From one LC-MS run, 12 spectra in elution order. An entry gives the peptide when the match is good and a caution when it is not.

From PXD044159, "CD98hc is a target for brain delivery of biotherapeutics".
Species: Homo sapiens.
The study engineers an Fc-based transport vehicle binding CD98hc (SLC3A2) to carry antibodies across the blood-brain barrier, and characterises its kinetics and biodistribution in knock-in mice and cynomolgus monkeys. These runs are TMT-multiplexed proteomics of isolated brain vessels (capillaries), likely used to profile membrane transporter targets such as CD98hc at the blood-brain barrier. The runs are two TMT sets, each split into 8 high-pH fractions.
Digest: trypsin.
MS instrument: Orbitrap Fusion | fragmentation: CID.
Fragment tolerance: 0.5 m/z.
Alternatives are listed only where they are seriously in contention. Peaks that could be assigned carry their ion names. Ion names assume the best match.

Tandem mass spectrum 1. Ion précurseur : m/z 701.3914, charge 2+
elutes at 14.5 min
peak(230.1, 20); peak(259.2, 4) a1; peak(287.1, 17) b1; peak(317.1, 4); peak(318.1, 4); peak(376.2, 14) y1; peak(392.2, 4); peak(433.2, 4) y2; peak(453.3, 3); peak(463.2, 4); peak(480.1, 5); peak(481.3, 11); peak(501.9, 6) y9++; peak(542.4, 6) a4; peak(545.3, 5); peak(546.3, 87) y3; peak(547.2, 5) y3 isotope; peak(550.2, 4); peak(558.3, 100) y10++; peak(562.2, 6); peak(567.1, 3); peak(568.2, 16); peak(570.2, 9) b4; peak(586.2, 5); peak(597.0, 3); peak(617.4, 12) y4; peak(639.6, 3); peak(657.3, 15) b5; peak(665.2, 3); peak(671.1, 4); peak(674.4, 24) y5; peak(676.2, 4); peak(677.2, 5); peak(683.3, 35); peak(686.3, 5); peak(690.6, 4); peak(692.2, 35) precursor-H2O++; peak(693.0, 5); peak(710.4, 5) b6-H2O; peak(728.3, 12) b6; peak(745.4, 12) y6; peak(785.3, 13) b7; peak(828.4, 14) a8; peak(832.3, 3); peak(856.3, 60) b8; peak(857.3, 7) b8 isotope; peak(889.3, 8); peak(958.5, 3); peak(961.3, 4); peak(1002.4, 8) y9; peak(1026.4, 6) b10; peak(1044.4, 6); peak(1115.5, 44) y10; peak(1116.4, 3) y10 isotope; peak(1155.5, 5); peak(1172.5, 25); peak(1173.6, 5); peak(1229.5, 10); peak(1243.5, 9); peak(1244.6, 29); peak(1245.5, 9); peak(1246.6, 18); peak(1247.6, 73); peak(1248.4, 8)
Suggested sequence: (+229.16)-GP(+15.99)P(+15.99)GSAGAP(+15.99)GK(+229.16) (likely, 75%)
Neutral mass: 1400.768 Da

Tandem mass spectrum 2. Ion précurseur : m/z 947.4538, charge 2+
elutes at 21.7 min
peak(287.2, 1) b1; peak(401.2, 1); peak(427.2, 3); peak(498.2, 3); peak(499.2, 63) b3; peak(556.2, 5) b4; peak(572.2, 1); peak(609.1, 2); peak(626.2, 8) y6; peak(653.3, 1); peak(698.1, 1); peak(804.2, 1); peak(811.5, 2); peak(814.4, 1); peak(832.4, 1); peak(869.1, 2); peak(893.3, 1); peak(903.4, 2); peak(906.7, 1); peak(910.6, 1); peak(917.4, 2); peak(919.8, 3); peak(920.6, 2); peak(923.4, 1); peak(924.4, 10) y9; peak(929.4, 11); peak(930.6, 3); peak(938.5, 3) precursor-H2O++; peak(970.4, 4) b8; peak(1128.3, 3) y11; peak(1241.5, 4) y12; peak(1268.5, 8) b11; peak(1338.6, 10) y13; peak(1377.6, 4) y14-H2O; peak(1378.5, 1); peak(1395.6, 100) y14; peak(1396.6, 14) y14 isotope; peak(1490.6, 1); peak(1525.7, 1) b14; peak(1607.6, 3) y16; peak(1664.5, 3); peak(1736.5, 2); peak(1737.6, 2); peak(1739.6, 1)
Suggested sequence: (+229.16)-GPDGPP(+15.99)GFP(+15.99)GQP(+15.99)GSHGR (likely, 75%)
Neutral mass: 1892.893 Da

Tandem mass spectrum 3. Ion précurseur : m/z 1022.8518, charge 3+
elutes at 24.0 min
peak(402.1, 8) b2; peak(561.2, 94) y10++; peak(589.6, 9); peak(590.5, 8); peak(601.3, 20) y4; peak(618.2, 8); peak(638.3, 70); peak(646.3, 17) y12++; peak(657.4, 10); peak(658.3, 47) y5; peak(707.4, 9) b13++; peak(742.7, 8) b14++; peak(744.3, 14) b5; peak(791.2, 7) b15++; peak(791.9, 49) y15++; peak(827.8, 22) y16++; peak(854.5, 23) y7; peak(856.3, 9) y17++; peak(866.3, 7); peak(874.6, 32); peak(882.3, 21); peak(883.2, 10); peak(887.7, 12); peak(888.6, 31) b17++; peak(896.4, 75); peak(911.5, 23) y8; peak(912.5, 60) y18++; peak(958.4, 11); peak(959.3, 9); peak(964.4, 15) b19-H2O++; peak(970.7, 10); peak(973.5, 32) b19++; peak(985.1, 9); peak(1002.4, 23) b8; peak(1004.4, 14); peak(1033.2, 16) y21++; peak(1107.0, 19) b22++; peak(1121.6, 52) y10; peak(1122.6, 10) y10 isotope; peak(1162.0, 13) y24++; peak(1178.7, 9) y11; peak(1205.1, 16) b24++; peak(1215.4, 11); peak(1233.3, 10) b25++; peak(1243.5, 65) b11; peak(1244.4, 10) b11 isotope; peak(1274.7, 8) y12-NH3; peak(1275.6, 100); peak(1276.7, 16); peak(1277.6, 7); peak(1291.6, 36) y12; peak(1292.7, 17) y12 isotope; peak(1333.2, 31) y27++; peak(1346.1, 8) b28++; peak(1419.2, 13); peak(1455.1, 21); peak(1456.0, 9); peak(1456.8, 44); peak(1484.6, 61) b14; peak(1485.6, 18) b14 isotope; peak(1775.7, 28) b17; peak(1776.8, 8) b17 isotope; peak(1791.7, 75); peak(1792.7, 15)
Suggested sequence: (+229.16)-GDRGENGSP(+15.99)GAP(+15.99)GAPGHP(+15.99)GPP(+15.99)GPVGPAGK(+229.16) (possible, 60%); or (+229.16)-GDRGENGSP(+15.99)GAP(+15.99)GAP(+15.99)GHPGPP(+15.99)GPVGPAGK(+229.16) (unlikely, 5%)
Neutral mass: 3065.534 Da

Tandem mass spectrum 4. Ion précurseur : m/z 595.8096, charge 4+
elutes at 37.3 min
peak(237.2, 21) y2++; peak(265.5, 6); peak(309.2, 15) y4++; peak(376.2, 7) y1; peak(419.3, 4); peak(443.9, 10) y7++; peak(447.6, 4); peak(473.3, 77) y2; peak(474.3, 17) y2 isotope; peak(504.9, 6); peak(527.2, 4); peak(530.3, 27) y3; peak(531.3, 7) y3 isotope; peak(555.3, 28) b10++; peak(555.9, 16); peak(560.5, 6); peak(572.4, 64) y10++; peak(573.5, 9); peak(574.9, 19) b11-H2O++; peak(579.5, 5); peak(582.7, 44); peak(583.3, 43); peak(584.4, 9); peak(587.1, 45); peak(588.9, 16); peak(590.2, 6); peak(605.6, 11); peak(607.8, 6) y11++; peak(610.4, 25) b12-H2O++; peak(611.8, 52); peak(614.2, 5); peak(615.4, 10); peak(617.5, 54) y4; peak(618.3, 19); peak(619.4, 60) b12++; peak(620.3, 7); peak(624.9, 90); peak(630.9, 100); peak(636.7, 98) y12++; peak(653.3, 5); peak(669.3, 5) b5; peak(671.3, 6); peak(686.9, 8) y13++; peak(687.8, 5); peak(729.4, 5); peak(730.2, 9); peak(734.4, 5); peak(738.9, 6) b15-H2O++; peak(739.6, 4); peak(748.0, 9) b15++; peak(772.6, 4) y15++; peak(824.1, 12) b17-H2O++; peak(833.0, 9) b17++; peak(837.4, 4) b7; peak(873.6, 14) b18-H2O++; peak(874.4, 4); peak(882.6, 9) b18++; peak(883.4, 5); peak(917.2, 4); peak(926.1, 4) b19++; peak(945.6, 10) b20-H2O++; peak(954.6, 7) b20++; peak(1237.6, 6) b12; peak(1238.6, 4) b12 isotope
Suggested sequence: (+229.16)-DGPP(+15.99)GPAGNTGAP(+15.99)GSP(+15.99)GVSGPK(+229.16) (likely, 65%)
Neutral mass: 2379.209 Da

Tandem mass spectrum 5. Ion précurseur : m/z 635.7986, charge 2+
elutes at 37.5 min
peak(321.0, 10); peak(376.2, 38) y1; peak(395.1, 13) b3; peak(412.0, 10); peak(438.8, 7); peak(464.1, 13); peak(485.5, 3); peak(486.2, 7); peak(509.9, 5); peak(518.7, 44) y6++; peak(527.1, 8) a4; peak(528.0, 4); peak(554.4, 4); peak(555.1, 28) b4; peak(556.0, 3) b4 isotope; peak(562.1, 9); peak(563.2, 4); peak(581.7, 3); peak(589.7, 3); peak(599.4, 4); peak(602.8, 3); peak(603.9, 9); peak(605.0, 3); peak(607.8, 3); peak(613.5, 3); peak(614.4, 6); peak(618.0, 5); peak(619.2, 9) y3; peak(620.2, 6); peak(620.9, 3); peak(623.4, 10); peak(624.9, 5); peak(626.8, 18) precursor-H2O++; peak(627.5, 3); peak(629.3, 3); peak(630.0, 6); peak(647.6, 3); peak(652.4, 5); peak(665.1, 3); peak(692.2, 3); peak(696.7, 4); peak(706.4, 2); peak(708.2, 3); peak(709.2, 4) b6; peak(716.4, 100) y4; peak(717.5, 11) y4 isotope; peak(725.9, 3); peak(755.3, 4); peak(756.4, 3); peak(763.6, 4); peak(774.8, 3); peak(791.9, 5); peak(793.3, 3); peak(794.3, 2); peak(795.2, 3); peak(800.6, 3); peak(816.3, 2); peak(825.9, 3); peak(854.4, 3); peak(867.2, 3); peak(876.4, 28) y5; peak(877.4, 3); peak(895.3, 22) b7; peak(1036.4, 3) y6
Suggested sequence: YAC(+57.02)C(+57.02)PGWK(+229.16) (confident, 99%)
Modified residues: carbamidomethylation on C3, carbamidomethylation on C4 and a TMT 6/10/11-plex tag on K8 | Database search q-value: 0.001 | Organism: Homo sapiens | Neutral mass: 1269.583 Da

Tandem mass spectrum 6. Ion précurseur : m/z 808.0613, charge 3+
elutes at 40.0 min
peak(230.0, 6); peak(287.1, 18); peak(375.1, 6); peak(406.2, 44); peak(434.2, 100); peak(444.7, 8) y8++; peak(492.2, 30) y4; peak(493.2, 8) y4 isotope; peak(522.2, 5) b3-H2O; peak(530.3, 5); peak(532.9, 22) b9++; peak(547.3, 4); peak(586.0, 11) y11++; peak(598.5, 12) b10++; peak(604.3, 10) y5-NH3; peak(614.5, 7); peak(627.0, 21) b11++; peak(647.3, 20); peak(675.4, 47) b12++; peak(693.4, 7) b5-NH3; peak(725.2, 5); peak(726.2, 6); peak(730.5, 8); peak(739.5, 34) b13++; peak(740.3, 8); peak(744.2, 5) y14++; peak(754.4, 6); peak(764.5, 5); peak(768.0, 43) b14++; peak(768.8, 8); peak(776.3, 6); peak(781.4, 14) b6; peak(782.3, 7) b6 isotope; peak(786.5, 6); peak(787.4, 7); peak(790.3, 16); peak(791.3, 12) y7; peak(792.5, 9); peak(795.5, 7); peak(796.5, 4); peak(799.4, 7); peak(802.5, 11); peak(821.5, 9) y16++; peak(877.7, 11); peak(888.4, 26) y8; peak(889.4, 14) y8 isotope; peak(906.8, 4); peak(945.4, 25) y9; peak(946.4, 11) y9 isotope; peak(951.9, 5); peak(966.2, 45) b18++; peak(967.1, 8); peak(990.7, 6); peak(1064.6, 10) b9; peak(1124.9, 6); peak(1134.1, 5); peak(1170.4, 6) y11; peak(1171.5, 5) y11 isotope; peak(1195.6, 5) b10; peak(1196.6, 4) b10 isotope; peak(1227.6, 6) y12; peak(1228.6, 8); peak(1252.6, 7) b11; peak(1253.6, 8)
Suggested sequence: (+229.16)-RGPP(+15.99)GAPGEMGPQGPP(+15.99)GEP(+15.99)GFR (likely, 70%)
Neutral mass: 2421.162 Da

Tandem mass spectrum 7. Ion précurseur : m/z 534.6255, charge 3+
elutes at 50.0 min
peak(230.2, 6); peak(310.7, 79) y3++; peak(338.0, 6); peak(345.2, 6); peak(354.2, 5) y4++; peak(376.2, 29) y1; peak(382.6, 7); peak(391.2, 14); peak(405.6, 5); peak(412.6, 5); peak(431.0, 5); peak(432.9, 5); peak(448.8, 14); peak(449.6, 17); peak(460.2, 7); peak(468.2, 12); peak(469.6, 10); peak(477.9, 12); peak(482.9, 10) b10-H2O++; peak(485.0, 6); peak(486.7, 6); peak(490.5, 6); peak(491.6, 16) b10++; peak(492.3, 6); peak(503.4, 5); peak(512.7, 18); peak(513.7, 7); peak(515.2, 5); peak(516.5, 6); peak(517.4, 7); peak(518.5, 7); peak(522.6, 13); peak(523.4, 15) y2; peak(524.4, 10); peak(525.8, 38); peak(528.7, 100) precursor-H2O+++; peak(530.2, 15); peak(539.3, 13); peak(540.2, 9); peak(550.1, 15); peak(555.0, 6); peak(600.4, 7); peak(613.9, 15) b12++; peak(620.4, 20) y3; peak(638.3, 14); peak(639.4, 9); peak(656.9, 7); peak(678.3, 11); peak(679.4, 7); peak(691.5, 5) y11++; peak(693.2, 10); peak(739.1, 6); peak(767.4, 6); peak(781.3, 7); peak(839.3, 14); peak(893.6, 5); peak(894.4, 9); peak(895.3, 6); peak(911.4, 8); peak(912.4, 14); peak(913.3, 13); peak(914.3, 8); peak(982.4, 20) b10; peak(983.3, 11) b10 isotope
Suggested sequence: YGGPNHIVGSPFK(+229.16) (confident, 99%)
Modified residues: a TMT 6/10/11-plex tag on K13 | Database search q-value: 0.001 | Organism: Homo sapiens | Neutral mass: 1600.855 Da

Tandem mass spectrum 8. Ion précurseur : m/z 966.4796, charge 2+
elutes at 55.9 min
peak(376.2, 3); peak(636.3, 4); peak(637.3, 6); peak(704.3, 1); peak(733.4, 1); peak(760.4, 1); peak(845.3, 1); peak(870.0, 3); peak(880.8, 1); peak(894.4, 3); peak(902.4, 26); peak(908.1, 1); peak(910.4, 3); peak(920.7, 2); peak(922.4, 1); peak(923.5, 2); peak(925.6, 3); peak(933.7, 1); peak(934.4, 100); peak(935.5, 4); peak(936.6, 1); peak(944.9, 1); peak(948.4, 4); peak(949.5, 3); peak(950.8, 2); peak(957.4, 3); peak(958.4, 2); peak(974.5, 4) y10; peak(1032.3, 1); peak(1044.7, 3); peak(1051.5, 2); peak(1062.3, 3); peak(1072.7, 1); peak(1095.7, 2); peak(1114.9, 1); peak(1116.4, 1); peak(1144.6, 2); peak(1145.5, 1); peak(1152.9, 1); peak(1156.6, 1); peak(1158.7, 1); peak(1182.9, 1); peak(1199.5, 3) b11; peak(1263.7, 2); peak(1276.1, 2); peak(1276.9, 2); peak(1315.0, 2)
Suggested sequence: (+229.16)-GEM(+15.99)GPAGIP(+15.99)GAP(+15.99)GLM(+15.99)GAR (unlikely, 30%); or (+229.16)-GEMGP(+15.99)AGIP(+15.99)GAP(+15.99)GLM(+15.99)GAR (unlikely, 10%)
Neutral mass: 1930.945 Da

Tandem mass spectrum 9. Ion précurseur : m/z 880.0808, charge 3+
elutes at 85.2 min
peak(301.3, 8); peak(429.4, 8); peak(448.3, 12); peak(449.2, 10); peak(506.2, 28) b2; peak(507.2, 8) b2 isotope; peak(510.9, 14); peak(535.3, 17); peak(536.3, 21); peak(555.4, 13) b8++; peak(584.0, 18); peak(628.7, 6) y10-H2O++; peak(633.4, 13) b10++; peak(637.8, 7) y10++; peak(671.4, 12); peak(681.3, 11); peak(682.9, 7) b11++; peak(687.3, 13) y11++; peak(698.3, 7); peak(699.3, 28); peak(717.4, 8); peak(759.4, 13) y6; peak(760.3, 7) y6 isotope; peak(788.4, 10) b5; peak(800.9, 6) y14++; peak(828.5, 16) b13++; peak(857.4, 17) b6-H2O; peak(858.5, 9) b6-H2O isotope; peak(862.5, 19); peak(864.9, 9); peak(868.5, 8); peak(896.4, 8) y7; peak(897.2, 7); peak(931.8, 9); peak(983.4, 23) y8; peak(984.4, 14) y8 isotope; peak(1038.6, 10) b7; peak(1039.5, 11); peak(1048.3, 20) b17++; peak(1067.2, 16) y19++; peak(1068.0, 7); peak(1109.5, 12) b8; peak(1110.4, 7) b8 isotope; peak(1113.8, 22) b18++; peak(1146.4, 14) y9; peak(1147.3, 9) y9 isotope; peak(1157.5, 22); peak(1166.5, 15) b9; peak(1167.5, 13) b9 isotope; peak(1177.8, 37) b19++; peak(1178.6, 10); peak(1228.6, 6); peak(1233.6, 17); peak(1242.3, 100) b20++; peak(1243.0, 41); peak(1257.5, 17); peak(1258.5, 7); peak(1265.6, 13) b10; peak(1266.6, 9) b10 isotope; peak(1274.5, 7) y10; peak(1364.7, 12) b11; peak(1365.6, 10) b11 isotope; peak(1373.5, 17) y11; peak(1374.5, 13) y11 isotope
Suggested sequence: (+229.16)-FEPGQSYAGVVQYSHSQMQEH (confident, 99%)
Modified residues: a TMT 6/10/11-plex tag on the N-terminus | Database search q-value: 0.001 | Organism: Homo sapiens | Neutral mass: 2637.221 Da | Peptide ends: one end was not made by the enzyme

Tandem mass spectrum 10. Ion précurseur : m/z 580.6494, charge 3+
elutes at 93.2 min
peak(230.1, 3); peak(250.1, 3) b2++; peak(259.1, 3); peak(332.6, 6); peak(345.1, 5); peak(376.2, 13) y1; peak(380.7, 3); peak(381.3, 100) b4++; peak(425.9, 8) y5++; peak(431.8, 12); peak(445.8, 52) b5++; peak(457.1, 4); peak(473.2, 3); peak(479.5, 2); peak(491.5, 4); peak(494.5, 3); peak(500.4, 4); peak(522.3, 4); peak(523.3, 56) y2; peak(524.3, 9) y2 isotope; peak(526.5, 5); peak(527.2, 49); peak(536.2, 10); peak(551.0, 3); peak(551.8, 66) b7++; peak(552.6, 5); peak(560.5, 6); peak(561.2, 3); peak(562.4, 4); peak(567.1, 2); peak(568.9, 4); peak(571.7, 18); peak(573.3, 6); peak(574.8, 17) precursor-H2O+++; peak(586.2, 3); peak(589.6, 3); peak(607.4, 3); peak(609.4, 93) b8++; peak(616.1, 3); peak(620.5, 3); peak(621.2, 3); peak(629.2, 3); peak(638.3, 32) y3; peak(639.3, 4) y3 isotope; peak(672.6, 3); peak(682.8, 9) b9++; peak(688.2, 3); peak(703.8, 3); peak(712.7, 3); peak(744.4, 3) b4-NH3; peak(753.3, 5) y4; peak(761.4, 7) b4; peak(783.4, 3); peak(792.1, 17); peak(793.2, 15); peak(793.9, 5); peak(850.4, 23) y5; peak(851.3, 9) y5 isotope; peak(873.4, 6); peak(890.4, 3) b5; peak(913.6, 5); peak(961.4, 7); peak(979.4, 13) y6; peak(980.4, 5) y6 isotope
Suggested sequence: (+229.16)-LRFDQ(+0.98)PDDFK(+229.16) (confident, 99%)
Modified residues: a TMT 6/10/11-plex tag on the N-terminus, deamidation on Q5 and a TMT 6/10/11-plex tag on K10 | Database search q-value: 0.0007 | Organism: Homo sapiens | Neutral mass: 1738.926 Da

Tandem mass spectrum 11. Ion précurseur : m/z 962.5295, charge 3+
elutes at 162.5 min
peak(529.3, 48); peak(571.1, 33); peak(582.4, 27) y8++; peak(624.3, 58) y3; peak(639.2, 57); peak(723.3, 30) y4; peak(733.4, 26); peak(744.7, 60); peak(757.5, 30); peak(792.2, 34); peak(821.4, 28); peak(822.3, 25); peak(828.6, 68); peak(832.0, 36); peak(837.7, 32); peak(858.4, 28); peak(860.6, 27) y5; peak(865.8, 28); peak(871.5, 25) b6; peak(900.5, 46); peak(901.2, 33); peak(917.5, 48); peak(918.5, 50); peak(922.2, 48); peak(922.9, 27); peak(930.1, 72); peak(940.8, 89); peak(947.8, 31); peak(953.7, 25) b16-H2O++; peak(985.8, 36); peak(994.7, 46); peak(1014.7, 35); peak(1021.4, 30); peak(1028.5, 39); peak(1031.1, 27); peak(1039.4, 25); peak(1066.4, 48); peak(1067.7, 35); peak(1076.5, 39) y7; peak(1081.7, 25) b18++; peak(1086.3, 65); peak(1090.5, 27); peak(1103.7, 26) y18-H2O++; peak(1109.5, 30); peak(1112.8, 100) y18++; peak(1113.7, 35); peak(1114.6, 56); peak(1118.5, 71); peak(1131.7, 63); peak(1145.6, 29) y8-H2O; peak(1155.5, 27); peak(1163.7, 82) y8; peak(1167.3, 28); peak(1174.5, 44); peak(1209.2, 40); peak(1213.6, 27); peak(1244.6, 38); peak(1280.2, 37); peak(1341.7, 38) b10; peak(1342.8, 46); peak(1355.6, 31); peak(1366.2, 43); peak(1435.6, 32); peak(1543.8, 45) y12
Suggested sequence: (+229.16)-DQSTPIIEVEGPLLSDTHVTFK(+229.16) isolated at M+1 (probable, 85%)
Modified residues: a TMT 6/10/11-plex tag on the N-terminus and a TMT 6/10/11-plex tag on K22 | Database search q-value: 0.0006 | Organism: Homo sapiens | Neutral mass: 2884.567 Da (M+1 peak)

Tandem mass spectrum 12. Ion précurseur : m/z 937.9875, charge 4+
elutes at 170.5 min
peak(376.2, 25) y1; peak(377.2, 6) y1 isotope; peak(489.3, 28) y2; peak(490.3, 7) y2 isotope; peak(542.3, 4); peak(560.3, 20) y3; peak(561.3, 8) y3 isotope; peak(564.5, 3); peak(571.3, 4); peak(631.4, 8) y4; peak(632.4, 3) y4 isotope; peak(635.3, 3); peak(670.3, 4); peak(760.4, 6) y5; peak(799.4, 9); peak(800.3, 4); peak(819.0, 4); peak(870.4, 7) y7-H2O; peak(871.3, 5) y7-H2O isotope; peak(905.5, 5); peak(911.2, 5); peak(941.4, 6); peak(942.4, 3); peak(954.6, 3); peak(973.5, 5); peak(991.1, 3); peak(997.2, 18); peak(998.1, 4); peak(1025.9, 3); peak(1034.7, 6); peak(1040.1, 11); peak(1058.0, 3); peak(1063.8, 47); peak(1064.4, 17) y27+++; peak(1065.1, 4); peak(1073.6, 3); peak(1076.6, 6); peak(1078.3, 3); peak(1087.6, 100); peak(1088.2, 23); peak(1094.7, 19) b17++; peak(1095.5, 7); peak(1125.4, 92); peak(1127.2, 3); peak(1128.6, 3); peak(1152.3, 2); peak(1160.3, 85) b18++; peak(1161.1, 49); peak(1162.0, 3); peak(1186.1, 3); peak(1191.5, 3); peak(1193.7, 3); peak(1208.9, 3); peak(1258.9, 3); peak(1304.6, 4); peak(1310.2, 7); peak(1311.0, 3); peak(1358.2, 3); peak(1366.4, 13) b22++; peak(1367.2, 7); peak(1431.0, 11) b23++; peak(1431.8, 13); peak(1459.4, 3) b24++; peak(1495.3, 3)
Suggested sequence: (+229.16)-QAEAFLNNQEYVLAHTEMPTTLEGAEAAIK(+229.16) isolated at M+1 (likely, 80%)
Neutral mass: 3747.921 Da (M+1 peak)